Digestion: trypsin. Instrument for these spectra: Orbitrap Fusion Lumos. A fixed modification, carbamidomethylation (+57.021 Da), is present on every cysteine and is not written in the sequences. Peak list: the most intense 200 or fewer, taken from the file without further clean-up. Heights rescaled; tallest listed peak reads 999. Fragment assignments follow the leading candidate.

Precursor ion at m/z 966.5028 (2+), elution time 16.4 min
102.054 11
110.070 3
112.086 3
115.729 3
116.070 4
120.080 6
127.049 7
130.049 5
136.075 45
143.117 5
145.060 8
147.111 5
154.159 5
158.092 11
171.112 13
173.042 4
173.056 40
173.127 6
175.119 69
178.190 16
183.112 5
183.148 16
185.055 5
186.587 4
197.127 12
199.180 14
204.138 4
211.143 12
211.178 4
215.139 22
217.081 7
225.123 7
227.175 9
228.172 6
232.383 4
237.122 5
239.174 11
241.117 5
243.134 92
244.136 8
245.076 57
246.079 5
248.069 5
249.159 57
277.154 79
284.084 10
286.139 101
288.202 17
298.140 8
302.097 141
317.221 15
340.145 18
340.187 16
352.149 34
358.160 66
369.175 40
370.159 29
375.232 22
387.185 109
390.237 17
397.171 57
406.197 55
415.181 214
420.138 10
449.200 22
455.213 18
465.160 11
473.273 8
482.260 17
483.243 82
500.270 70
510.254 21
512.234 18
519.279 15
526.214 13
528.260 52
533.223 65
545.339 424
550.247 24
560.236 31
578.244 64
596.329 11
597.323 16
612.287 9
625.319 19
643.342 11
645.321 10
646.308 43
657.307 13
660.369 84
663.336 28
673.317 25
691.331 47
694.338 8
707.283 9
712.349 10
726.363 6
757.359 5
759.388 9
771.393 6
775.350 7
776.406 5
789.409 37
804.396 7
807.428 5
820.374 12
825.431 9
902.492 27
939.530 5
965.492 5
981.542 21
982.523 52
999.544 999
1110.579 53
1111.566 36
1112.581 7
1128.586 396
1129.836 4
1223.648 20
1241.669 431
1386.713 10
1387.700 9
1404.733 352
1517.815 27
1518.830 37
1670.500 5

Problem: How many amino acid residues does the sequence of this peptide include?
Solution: A total of 17 residues.

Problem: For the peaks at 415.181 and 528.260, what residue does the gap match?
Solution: The peaks are 113.079 apart, matching leucine or isoleucine (L/I) with residue mass 113.084.

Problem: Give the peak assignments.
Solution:
175.119	y1 +R
288.202	y2 +L
375.232	y3 +S
545.339	y5 +GL
660.369	y6 +D
789.409	y7 +E
902.492	y8 +L
999.544	y9 +P
500.270	y9(2+)
1128.586	y10 +E
1241.669	y11 +L
1404.733	y12 +Y
1517.815	y13 +L
171.112	b2 +IG
286.139	b3 +D
415.181	b4 +E
528.260	b5 +L
691.331	b6 +Y
158.092	y1-NH3
643.342	y6-NH3
771.393	y7-H2O
981.542	y9-H2O
982.523	y9-NH3
1110.579	y10-H2O
1111.566	y10-NH3
1223.648	y11-H2O
1386.713	y12-H2O
397.171	b4-H2O
510.254	b5-H2O
673.317	b6-H2O
143.117	a2
387.185	a4
663.336	a6
145.060	internal-GD-CO
173.056	internal-GD
183.148	internal-PL-CO
211.143	internal-PL
215.139	internal-EL-CO
217.081	internal-DE-CO
225.123	internal-EL-H2O
243.134	internal-EL
245.076	internal-DE
249.159	internal-LY-CO
277.154	internal-LY
284.084	internal-GDE-H2O
302.097	internal-GDE
340.187	internal-LEP
358.160	internal-DEL
390.237	internal-LYL
406.197	internal-ELY
455.213	internal-PLED
512.234	internal-PLEDG
519.279	internal-ELYL
625.319	internal-PLEDGL
102.054	immonium E
112.086	immonium R-NH3
136.075	immonium Y
244.136	internal-EL 13C
246.079	internal-DE 13C
1518.830	y13 13C

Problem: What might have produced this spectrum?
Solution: IGDELYLEPLEDGLSLR
Probability correct: 99%

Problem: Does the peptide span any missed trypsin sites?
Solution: No site was missed.

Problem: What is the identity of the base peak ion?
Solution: The peak at m/z 999.544 is the ion y9, which here means the last 9 residues (PLEDGLSLR), charge 1+.

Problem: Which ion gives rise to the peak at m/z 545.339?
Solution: The annotation at m/z 545.339 is y5, which stands for the last 5 residues (GLSLR), charge 1+.

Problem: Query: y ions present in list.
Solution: y1, y2, y3, y5, y6, y7, y8, y9, y10, y11, y12 and y13.